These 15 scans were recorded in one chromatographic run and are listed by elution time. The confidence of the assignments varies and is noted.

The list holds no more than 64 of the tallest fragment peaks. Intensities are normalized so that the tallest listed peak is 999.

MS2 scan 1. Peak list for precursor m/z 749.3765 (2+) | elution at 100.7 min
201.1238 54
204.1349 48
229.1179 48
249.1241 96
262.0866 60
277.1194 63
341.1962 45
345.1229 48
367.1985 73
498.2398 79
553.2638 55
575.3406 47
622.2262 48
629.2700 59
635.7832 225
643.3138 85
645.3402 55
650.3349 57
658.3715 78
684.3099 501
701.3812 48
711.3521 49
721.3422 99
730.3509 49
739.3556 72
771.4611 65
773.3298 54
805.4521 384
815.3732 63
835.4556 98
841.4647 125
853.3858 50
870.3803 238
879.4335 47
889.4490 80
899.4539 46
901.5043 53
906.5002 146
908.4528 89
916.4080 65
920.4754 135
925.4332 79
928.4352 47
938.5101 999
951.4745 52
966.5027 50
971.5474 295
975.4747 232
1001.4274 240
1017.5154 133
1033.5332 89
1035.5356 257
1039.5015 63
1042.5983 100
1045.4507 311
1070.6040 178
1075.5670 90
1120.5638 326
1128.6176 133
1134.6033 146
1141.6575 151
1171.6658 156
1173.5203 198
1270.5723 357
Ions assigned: 575.3406: y5; 835.4556: y7 +LM[+15.9949]; 906.5002: y8 +A; 1035.5356: y9 +E; 1134.6033: y10 +V; 262.0866: b2 +TC[+57.0215]; 658.3715: y6-CH4SO; 771.4611: y7-CH4SO; 1017.5154: y9-H2O; 1070.6040: y10-CH4SO; 345.1229: b3-H2O
Best match: TC[+57.0215]TVEALM[+15.9949]TVVEK selected as M+1, 85%
Neutral mass: 1496.738 Da (M+1 peak); Residues the ladder does not order: T1-C2, L7-M8, T9-K13

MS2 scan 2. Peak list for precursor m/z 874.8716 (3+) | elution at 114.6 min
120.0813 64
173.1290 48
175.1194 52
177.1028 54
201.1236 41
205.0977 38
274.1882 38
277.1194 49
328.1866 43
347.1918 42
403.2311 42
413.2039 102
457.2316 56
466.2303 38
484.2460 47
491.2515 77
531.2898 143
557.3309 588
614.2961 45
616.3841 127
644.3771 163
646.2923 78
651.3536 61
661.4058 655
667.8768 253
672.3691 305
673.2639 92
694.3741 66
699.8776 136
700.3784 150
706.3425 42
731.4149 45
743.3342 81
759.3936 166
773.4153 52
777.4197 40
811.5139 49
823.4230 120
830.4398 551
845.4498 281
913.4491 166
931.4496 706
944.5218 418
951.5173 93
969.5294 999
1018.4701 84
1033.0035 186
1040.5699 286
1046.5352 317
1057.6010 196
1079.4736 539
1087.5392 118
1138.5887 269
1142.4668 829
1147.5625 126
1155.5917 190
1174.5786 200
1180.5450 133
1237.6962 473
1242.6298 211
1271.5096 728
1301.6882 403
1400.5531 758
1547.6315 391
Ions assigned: -
Best match: not identified
Neutral mass: 2621.593 Da

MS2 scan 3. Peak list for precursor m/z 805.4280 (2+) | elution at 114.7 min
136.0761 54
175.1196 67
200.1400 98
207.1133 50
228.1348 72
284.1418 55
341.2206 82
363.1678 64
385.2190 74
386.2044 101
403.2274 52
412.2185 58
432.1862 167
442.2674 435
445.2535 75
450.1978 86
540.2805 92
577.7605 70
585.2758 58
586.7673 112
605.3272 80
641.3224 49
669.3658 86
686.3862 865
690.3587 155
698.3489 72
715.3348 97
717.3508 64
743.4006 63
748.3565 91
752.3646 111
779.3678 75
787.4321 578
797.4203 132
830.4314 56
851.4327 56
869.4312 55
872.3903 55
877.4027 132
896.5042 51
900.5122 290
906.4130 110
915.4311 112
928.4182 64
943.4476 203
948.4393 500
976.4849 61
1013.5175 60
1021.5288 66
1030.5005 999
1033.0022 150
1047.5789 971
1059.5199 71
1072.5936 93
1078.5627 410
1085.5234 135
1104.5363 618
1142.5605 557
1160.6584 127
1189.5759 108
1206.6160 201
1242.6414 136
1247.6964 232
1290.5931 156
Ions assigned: 403.2274: y3 +QQK; 686.3862: y6 +PSV; 787.4321: y7 +T; 900.5122: y8 +I; 1047.5789: y9 +F; 1160.6584: y10 +I; 1247.6964: y11 +S; 363.1678: b3 +AYQ; 450.1978: b4 +S; 1021.5288: b9; 386.2044: y3-NH3; 669.3658: y6-NH3; 385.2190: y7-H2O^2; 432.1862: b4-H2O; 207.1133: a2; 412.2185: internal PSVQ; 136.0761: Y immonium
Best match: AYQSIFITPSVQQK, 90%
Precursor error: -6.0 ppm; Neutral mass: 1608.841 Da; Residues the ladder does not order: A1-Q3, S10-V11, Q12-K14

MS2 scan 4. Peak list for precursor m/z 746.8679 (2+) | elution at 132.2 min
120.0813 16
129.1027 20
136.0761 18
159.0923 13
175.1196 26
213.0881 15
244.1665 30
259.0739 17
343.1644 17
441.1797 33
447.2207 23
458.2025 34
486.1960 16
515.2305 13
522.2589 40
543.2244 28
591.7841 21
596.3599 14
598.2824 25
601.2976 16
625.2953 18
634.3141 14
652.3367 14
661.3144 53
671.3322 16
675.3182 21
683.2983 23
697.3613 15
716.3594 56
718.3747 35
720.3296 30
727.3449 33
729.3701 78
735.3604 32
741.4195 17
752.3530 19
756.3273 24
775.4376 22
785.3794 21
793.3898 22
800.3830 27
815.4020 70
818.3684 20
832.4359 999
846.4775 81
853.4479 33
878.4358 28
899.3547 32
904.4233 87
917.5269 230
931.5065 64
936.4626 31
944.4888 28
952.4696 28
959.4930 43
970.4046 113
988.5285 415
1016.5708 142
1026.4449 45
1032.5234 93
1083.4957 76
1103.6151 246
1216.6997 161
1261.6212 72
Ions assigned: 175.1196: y1 +R; 832.4359: y7; 931.5065: y8 +V; 988.5285: y9 +G; 213.0881: b2-H2O; 486.1960: b4-H2O; 543.2244: b5-H2O; 159.0923: W immonium
Best match: ETSWGVPC[+57.0215]SSILR selected as M+1, 90%
Neutral mass: 1491.721 Da (M+1 peak); Residues the ladder does not order: E1-W4, P7-L12

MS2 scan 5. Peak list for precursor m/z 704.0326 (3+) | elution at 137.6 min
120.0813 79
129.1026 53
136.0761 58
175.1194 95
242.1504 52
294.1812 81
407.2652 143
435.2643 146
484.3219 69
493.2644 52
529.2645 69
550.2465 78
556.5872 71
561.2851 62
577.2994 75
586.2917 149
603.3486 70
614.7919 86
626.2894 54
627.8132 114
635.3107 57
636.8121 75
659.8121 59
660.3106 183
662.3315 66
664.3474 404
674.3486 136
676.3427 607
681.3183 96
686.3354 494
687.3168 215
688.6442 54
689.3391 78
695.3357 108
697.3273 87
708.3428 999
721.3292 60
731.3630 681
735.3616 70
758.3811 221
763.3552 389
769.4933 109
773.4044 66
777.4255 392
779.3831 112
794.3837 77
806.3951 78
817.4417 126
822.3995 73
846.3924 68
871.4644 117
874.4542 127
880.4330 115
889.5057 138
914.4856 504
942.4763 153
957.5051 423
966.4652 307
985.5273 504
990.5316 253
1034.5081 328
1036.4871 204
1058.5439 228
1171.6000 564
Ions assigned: 175.1194: y1 +R; 664.3474: y6; 777.4255: y7 +L; 914.4856: y8 +H; 985.5273: y9 +A; 493.2644: y9^2; 1171.6000: y11 +GE; 586.2917: y11^2; 659.8121: y12^2 +M[+15.9949]; 708.3428: y13^2 +P; 990.5316: y18^2; 577.2994: y11-H2O^2; 627.8132: y12-CH4SO^2; 676.3427: y13-CH4SO^2; 763.3552: y14-H2O^2; 435.2643: b4-H2O; 758.3811: b14-NH3^2; 242.1504: internal LQ; 660.3106: y12^2 isotope
Best match: EPILLQPM[+15.9949]GEAHLSTVMAR selected as M+1, 90%; alternatively EPILLQ[+0.9840]PM[+15.9949]GEAHLSTVMAR, 5%
A deamidated peptide is hard to tell from a heavier isotope of the unmodified one.
Neutral mass: 2109.076 Da (M+1 peak); Residues the ladder does not order: P2-Q6, G9-E10, S14-A18

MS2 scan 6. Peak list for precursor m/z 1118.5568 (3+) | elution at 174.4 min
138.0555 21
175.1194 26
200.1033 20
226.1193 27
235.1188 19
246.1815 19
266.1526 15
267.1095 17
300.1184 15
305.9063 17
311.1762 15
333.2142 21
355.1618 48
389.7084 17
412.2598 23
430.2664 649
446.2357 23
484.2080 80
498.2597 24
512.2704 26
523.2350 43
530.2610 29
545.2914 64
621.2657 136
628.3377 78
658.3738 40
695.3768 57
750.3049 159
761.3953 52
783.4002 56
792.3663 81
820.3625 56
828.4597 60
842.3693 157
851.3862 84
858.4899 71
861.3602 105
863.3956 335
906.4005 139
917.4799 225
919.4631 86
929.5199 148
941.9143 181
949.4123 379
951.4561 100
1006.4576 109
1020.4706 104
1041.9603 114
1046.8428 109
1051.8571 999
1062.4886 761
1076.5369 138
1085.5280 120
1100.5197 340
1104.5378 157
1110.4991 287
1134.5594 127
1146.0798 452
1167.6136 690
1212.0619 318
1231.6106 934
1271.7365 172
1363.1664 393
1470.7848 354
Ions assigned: 246.1815: y2 +VK; 333.2142: y3 +S; 430.2664: y4 +P; 545.2914: y5 +D; 658.3738: y6 +L; 929.5199: y9 +TGL; 1271.7365: y13; 917.4799: y18^2; 1146.0798: y22^2; 1051.8571: y29^3; 200.1033: b2 +AQ; 820.3625: b7; 949.4123: b8 +E; 1062.4886: b9 +L; 941.9143: b16^2; 412.2598: y4-H2O; 523.2350: b9-NH3^2; 792.3663: a7; 300.1184: internal DPS; 355.1618: internal PQE; 484.2080: internal PQEE; 621.2657: internal PQEEH; 750.3049: internal PQEEHE
Best match: AQPQEEHELPVC[+57.0215]TPHEQAGTALTGLLDPSVK selected as M+1, 90%
Neutral mass: 3352.649 Da (M+1 peak); Residues the ladder does not order: A1-Q2, P3-H7, P10-T13, P14-E16, Q17-A18, G19-L22, T23-L25, V30-K31

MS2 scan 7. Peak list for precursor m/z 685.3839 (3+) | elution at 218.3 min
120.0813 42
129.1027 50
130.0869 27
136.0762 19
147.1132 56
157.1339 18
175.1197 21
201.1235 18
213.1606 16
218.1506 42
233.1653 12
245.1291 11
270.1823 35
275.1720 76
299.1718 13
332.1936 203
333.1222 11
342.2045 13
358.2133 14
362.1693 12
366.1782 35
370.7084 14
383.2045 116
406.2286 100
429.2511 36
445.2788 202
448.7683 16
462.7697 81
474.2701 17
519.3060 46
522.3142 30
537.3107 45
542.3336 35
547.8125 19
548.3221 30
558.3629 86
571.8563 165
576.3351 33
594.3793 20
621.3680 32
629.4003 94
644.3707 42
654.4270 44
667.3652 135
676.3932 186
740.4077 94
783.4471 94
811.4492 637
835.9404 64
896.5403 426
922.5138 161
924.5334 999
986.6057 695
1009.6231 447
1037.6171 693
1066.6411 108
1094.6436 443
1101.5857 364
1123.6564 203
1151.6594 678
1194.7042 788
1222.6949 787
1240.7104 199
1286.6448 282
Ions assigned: 147.1132: y1 +K; 332.1936: y4 +AGG; 445.2788: y5 +L; 558.3629: y6 +I; 522.3142: y11^2; 383.2045: b6^2; 129.1027: y1-H2O; 130.0869: y1-NH3
Best match: KWLEHARSSPSLTILAGGK selected as M+3, 60%
Neutral mass: 2053.130 Da (M+3 peak)

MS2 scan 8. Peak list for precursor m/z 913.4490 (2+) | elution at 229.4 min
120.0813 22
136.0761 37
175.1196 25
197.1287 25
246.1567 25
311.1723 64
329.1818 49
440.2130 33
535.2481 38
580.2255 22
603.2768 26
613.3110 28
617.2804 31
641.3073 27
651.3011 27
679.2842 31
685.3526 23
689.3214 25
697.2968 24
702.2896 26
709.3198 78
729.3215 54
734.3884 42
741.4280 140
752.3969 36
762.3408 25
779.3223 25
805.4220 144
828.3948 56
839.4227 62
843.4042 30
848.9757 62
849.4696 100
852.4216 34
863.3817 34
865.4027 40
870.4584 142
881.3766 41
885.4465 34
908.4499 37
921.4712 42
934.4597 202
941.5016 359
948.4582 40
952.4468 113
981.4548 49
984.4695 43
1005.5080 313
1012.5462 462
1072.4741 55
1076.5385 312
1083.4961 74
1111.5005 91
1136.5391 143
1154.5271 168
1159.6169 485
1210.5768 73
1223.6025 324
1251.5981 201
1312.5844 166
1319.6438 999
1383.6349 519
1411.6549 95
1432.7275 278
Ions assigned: 175.1196: y1 +R; 734.3884: y6; 805.4220: y7 +A; 934.4597: y8 +E; 1005.5080: y9 +A; 1076.5385: y10 +A; 1223.6025: y11 +F; 1383.6349: y12 +C[+57.0215]; 329.1818: b3 +LSQ; 741.4280: y7-CH4SO; 941.5016: y9-CH4SO; 1012.5462: y10-CH4SO; 1319.6438: y12-CH4SO; 1432.7275: y13-CH4SO; 311.1723: b3-H2O; 120.0813: F immonium
Best match: LSQIC[+57.0215]FAAEAAEM[+15.9949]IVR selected as M+1, 90%
Neutral mass: 1824.883 Da (M+1 peak); Residues the ladder does not order: L1-Q3, A11-V15

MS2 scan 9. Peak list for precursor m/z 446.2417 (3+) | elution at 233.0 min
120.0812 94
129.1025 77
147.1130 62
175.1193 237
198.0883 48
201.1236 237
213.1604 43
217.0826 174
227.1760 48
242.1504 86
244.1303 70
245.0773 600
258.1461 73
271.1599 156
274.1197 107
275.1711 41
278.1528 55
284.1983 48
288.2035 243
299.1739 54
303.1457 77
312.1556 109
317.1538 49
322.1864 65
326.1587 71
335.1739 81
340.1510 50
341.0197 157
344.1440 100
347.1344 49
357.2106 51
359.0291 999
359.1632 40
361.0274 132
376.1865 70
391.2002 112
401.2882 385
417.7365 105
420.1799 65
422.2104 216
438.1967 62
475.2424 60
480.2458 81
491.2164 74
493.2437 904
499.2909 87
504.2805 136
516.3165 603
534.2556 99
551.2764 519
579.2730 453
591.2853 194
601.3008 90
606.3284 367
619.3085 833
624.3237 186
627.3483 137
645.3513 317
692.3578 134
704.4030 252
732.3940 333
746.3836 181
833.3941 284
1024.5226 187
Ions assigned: 175.1193: y1 +R; 288.2035: y2 +L; 401.2882: y3 +L; 516.3165: y4 +D; 1024.5226: y8; 242.1504: b2 +IQ; 579.2730: b5 +AIE[+23.9581]; 692.3578: b6 +L; 499.2909: y4-NH3; 627.3483: y5-H2O; 551.2764: a5
Best match: IQAIELEDLLR and an aluminium ion in place of three protons (+23.958 Da), position not fixed by the fragments, 90%
Neutral mass: 1335.703 Da

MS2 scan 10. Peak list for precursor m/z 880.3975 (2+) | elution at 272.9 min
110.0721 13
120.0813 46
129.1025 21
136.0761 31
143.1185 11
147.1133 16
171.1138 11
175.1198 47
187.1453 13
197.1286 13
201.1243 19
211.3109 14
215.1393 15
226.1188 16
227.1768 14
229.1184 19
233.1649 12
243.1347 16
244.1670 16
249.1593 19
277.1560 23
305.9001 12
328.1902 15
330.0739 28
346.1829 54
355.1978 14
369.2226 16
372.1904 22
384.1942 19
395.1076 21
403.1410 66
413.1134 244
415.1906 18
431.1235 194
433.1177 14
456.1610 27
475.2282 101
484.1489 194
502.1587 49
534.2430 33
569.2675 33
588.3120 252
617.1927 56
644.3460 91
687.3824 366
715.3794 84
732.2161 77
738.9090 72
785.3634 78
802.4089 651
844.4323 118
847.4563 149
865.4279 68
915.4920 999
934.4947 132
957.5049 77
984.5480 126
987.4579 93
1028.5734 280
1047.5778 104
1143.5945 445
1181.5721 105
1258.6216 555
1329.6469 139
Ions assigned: 175.1198: y1 +R; 346.1829: y3 +GN; 475.2282: y4 +E; 588.3120: y5 +I; 687.3824: y6 +V; 802.4089: y7 +D; 915.4920: y8 +I; 1028.5734: y9 +I; 1143.5945: y10 +D; 1258.6216: y11 +D; 1329.6469: y12 +A; 330.0739: b3 +C[+39.9949]DA; 431.1235: b4 +T; 502.1587: b5 +A; 617.1927: b6 +D; 732.2161: b7 +D; 413.1134: b4-H2O; 484.1489: b5-H2O; 201.1243: internal DI-CO; 215.1393: internal IE-CO; 227.1768: internal II; 229.1184: internal DI; 243.1347: internal IE; 328.1902: internal IDV
Best match: C[+39.9949]DATADDIIDVIEGNR, 70%
Neutral mass: 1758.780 Da

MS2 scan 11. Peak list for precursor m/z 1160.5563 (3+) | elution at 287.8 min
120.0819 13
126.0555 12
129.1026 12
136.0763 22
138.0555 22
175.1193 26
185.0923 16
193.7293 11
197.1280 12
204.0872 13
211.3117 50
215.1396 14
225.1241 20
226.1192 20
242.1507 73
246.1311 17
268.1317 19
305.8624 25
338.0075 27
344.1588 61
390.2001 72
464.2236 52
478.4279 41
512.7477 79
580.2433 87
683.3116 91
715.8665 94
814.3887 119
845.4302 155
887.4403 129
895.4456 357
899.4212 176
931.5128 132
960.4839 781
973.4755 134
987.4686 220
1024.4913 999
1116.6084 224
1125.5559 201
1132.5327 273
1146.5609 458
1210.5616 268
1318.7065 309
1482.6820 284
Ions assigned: 175.1193: y1 +R; 580.2433: y4 +M[+15.9949]EE; 464.2236: y7^2 +PHI; 1024.4913: y8 +P; 512.7477: y8^2; 1210.5616: y10 +GE; 242.1507: b2 +LQ; 1146.5609: y10-CH4SO; 225.1241: b2-NH3; 120.0819: F immonium; 136.0763: Y immonium
Best match: LQFELYN[+0.9840]QLNDETQFSALLGEPPHIM[+15.9949]EER selected as M+1, 20%; alternatively LQFELYNQLN[+0.9840]DETQFSALLGEPPHIM[+15.9949]EER selected as M+1, 20%; alternatively LQFELYNQLNDETQ[+0.9840]FSALLGEPPHIM[+15.9949]EER selected as M+1, 5%; alternatively LQFELYNQ[+0.9840]LNDETQFSALLGEPPHIM[+15.9949]EER selected as M+1, 5%
Neutral mass: 3478.647 Da (M+1 peak)

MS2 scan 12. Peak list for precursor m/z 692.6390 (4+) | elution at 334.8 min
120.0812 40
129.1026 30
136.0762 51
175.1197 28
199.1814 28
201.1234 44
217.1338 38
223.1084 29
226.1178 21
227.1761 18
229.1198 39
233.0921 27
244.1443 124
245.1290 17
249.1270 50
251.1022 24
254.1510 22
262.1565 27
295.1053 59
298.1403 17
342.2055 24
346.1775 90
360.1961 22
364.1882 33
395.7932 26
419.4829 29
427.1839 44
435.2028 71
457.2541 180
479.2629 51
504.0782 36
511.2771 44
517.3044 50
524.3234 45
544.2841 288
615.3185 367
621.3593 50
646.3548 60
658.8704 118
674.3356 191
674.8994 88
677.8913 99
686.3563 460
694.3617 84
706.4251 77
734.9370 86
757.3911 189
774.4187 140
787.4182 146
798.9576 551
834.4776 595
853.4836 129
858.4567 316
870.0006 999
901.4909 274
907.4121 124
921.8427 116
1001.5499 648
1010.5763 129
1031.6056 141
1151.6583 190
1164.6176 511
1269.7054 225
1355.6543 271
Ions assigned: 175.1197: y1 +R; 360.1961: y4 +AGG; 457.2541: y5 +P; 544.2841: y6 +S; 615.3185: y7 +A; 686.3563: y8 +A; 757.3911: y9 +A; 858.4567: y10 +T; 1269.7054: y27^2; 229.1198: b2 +DI; 342.2055: b3 +L; 621.3593: b12^2; 677.8913: b13^2 +L; 798.9576: b15^2 +LE; 834.4776: b16^2 +A; 870.0006: b17^2 +A; 201.1234: a2; 199.1814: internal IL-CO; 226.1178: internal PAG; 227.1761: internal IL
Best match: DILKPAGPALQHLLEAAVATAAASPAGGR selected as M+1, 99%
Neutral mass: 2766.527 Da (M+1 peak); Residues the ladder does not order: D1-I2, K4-H12, L14-E15, V18-A19, A26-G28

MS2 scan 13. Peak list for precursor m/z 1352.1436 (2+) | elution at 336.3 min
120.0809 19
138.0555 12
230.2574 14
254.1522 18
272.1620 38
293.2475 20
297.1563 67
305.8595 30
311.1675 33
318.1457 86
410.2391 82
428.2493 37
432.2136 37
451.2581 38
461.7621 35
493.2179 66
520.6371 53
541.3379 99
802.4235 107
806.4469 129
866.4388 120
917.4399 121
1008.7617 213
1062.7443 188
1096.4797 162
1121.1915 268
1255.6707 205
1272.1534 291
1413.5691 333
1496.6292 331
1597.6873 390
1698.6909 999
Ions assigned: 493.2179: y4; 866.4388: y7 +LM[+15.9949]L; 1096.4797: y9 +DD; 1413.5691: y12 +SDD; 428.2493: b5; 541.3379: b6 +I; 802.4235: y7-CH4SO; 1496.6292: y13-CH4SO; 1597.6873: y14-CH4SO; 410.2391: b5-H2O; 120.0809: F immonium
Best match: GVLSAIQTAVTTFSDDDDLM[+15.9949]LC[+57.0215]ASR selected as M+1, 90%
Neutral mass: 2702.273 Da (M+1 peak); Residues the ladder does not order: G1-A5, Q7-F13, S14-D16, L19-L21, C22-R25

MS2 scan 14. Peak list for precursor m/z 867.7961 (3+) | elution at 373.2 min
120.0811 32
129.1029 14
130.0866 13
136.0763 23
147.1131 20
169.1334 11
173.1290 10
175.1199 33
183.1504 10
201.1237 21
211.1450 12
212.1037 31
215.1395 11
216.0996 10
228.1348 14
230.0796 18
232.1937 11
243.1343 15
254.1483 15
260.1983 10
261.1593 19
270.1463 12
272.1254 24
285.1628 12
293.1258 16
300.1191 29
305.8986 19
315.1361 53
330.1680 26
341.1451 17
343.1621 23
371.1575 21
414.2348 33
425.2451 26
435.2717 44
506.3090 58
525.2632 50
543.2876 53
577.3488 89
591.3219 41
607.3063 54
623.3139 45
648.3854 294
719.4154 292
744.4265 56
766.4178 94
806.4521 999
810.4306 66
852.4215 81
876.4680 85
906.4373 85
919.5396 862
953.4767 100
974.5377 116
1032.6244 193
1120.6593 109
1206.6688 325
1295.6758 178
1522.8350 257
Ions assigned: 175.1199: y1 +R; 435.2717: y3 +LF; 506.3090: y4 +A; 577.3488: y5 +A; 648.3854: y6 +A; 719.4154: y7 +A; 806.4521: y8 +S; 919.5396: y9 +L; 1032.6244: y10 +I; 1206.6688: y12 +SS; 1522.8350: y16; 543.2876: b6; 525.2632: b6-H2O; 173.1290: internal SL-CO; 201.1237: internal SL; 215.1395: internal LT; 261.1593: internal LF; 272.1254: internal PSS; 623.3139: internal PSTHLS; 120.0811: F immonium
Best match: GPSSLTPSTHLSSAASSILSAAAALFR selected as M+1, 90%
Neutral mass: 2600.366 Da (M+1 peak); Residues the ladder does not order: G1-T6, P7-L11, S12-A15, L25-F26

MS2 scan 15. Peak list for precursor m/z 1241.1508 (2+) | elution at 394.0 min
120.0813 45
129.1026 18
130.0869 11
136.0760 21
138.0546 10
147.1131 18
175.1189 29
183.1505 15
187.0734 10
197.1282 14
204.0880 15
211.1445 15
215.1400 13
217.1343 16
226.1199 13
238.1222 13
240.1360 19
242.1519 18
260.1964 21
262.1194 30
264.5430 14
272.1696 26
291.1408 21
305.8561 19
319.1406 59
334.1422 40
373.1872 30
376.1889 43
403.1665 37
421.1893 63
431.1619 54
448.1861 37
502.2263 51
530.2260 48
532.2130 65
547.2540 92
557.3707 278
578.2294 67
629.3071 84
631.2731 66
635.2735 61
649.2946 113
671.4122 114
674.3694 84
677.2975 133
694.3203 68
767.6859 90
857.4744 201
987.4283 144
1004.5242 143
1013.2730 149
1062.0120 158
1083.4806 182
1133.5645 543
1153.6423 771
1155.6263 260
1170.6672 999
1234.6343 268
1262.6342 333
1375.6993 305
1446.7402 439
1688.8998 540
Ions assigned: 147.1131: y1 +K; 260.1964: y2 +I; 557.3707: y5 +PTV; 671.4122: y6 +N; 857.4744: y8 +GE; 1004.5242: y9 +F; 1133.5645: y10 +E; 1262.6342: y11 +E; 1375.6993: y12 +I; 1446.7402: y13 +A; 262.1194: b2 +FN; 319.1406: b3 +G; 694.3203: b6 +FEV; 129.1026: y1-H2O; 130.0869: y1-NH3; 578.2294: b5-NH3; 677.2975: b6-NH3; 291.1408: a3; 334.1422: internal GFE; 376.1889: internal FEV; 448.1861: internal NGFE; 120.0813: F immonium
Best match: FNGFEVVLQAIEEFGENPTVIK selected as M+1, 85%; alternatively FNGFEVVLQ[+0.9840]AIEEFGENPTVIK, 10%
A deamidated peptide is hard to tell from a heavier isotope of the unmodified one.
Neutral mass: 2480.287 Da (M+1 peak); Residues the ladder does not order: F1-N2, F4-V6, V7-Q9, G15-E16, P18-V20

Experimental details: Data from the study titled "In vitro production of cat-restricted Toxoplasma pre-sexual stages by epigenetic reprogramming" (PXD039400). Organisms in this study: Homo sapiens and Toxoplasma gondii RH. Sample conditions: strain: RH AP2XII-1 mAID / AP2XI-2 mAID; material: infected human foreskin fibroblast cells; genotype: AP2XII-1 and AP2XI-2 conditional double knockdown (auxin-inducible degron); treatment: indole-3-acetic acid (AP2 depletion); time: 48 h; medium: DMEM with 10% fetal bovine serum. The protease here was trypsin. Recorded on Q Exactive HF.